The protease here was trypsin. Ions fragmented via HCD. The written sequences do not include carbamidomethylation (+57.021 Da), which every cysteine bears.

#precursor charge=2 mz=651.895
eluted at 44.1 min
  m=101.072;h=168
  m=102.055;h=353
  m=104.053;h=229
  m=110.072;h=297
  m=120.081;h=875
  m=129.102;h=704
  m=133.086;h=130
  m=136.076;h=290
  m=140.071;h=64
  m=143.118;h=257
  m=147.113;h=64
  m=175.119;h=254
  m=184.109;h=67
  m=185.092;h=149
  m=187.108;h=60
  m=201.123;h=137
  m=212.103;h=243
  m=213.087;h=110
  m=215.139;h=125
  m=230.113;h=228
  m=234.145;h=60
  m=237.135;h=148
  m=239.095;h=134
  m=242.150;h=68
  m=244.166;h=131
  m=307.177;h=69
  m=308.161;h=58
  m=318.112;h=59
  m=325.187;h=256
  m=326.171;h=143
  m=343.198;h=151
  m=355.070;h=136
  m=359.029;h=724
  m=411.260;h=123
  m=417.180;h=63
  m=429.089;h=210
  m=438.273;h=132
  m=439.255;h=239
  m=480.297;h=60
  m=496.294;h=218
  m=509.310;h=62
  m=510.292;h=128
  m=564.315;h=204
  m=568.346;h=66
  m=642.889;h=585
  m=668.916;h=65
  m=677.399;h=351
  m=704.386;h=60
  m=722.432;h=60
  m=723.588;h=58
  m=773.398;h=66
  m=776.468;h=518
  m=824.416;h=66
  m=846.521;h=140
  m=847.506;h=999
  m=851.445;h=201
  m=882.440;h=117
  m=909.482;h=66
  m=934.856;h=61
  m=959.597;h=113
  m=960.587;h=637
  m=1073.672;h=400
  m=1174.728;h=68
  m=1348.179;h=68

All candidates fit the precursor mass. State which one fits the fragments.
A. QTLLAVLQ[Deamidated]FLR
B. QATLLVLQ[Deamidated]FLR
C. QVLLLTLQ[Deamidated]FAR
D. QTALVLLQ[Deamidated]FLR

Answer: A
How many b and y ions match? 10 for A, 5 for B, 2 for C and 6 for D.

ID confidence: 0.99
Peak annotations: 101.072 a1, 120.081 immonium F, 175.119 y1, 212.103 b2-H2O, 213.087 b2-NH3, 215.139 internal-TL, 230.113 b2, 325.187 b3-H2O, 326.171 b3-NH3, 343.198 b3, 438.273 b4-H2O, 439.255 b4-NH3, 509.310 b5-H2O, 510.292 b5-NH3, 564.315 y4, 642.889 prec-H2O 2+, 677.399 y5, 776.468 y6, 847.506 y7, 960.587 y8, 1073.672 y9, 1174.728 y10